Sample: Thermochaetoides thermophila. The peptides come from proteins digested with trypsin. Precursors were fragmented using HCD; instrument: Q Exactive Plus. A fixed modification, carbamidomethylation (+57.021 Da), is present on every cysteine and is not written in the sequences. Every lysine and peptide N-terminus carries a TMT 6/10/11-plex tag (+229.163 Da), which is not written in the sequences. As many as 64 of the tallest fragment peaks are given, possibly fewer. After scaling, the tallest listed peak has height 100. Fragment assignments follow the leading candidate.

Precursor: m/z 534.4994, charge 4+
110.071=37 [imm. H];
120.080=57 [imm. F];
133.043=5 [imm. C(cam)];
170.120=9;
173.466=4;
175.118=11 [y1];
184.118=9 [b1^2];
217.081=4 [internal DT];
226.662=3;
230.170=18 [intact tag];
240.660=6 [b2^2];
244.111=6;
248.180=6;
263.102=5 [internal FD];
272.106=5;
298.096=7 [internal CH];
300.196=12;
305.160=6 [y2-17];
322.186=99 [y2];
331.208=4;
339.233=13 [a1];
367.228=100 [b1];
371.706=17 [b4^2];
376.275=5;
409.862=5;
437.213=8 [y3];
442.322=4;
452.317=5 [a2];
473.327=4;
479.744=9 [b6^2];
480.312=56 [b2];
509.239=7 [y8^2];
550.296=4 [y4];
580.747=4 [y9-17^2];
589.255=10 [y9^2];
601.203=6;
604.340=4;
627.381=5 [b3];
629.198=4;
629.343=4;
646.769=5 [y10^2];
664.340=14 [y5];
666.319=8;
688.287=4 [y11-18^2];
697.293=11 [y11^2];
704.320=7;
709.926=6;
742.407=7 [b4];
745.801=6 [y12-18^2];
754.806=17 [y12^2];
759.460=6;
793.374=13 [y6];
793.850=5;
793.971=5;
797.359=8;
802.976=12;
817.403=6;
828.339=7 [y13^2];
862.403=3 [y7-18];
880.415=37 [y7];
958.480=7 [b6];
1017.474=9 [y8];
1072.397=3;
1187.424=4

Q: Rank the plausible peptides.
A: HLFDTDCHSENLDFR
Confidence in the match: 99%